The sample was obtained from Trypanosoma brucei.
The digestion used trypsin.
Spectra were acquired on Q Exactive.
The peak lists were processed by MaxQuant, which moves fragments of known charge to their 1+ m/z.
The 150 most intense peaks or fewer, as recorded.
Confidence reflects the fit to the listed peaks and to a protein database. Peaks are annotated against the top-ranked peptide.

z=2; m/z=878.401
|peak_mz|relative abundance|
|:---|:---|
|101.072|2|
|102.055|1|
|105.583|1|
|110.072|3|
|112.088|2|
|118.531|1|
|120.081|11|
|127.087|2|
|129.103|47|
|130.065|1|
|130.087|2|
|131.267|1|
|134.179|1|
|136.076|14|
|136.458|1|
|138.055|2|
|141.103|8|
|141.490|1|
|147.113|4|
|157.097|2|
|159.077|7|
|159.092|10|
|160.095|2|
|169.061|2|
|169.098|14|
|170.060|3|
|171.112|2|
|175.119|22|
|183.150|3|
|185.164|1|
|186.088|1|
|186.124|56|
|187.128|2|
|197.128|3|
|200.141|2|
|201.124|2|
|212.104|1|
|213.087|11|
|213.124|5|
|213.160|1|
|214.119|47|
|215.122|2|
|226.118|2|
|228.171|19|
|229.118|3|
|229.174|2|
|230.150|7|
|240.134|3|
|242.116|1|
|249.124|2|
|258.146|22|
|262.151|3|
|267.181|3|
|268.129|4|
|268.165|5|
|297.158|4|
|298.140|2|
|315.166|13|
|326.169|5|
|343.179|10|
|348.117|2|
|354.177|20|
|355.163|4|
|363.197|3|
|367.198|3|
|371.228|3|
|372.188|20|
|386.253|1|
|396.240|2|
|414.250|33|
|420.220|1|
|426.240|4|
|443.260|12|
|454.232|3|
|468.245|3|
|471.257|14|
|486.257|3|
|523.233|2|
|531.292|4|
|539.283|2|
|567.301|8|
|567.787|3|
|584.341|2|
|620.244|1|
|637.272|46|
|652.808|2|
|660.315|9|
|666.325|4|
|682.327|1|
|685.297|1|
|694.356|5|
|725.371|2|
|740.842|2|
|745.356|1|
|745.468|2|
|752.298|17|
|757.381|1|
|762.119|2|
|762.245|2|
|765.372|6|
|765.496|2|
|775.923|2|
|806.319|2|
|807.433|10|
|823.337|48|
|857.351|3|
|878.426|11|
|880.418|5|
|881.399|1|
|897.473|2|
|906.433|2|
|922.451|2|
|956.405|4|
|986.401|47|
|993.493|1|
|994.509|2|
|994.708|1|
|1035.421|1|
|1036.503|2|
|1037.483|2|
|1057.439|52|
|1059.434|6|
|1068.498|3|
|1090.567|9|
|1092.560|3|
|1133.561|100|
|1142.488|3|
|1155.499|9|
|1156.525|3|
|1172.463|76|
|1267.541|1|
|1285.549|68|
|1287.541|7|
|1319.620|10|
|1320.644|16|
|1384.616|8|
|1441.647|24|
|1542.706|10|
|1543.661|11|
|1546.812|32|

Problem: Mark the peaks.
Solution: 175.119 [y1 +R] | 262.151 [y2 +S] | 363.197 [y3 +T] | 523.233 [y4 +C[+57.0215]] | 637.272 [y5 +N] | 752.298 [y6 +D] | 823.337 [y7 +A] | 986.401 [y8 +Y] | 1057.439 [y9 +A] | 1172.463 [y10 +D] | 1285.549 [y11 +L] | 1384.616 [y12 +V] | 1441.647 [y13 +G] | 214.119 [b2 +NV] | 315.166 [b3 +T] | 372.188 [b4 +G] | 471.257 [b5 +V] | 584.341 [b6 +L] | 620.244 [y5-NH3] | 1267.541 [y11-H2O] | 297.158 [b3-H2O] | 298.140 [b3-NH3] | 354.177 [b4-H2O] | 355.163 [b4-NH3] | 454.232 [b5-NH3] | 186.124 [a2] | 443.260 [a5] | 129.103 [internal GV-CO] | 157.097 [internal GV] | 159.077 [internal TG] | 185.164 [internal VL-CO] | 201.124 [internal VT] | 213.160 [internal VL] | 229.118 [internal LD] | 240.134 [internal VTG-H2O] | 258.146 [internal VTG] | 371.228 [internal TGVL] | 112.088 [Imm-R-NH3] | 136.076 [Imm-Y] | 187.128 [a2 13C] | 215.122 [b2 13C]

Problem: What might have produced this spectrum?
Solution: NVTGVLDAYADNC[+57.0215]TSR
Probability correct: 0.99

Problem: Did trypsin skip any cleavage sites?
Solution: Count: 0.

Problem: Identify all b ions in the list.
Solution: b2, b3, b4, b5 and b6.

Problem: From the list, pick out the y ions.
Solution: y1, y2, y3, y4, y5, y6, y7, y8, y9, y10, y11, y12 and y13.